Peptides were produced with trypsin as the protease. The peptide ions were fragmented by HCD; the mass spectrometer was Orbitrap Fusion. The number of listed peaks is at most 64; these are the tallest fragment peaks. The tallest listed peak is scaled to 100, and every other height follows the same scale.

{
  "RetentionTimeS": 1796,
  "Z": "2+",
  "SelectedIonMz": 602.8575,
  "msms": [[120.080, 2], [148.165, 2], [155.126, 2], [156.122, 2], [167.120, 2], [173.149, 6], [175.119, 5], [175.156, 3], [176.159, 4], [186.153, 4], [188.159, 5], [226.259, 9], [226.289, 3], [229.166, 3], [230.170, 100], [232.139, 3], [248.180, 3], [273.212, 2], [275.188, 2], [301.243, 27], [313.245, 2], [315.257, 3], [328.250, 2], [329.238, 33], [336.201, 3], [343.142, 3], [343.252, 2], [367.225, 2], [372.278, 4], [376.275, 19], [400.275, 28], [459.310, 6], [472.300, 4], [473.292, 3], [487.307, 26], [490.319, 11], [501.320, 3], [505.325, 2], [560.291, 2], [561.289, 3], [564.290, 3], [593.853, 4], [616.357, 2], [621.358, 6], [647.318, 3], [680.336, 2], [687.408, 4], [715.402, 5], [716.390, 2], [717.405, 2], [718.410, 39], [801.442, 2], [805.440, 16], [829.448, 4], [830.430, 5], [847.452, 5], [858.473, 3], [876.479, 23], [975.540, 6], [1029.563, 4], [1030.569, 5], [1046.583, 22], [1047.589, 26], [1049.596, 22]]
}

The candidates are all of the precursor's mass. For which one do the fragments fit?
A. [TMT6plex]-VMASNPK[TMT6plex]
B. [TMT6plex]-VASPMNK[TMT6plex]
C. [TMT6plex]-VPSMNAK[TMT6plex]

[TMT6plex]-VASPMNK[TMT6plex], choice B. Matched b and y ion counts: 4 for A, 11 for B and 4 for C.

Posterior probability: 99%
What each peak is:
y1	376.275
y2	490.319
y3	621.358
y4	718.410
y5	805.440
y6	876.479
b1	329.238
b2	400.275
b3	487.307
b5	715.402
b6	829.448
y2-NH3	473.292
y6-H2O	858.473
a1	301.243
a2	372.278
a3	459.310
a5	687.408
a6	801.442
precursor-H2O^2	593.853
int PMN	343.142
intact tag	230.170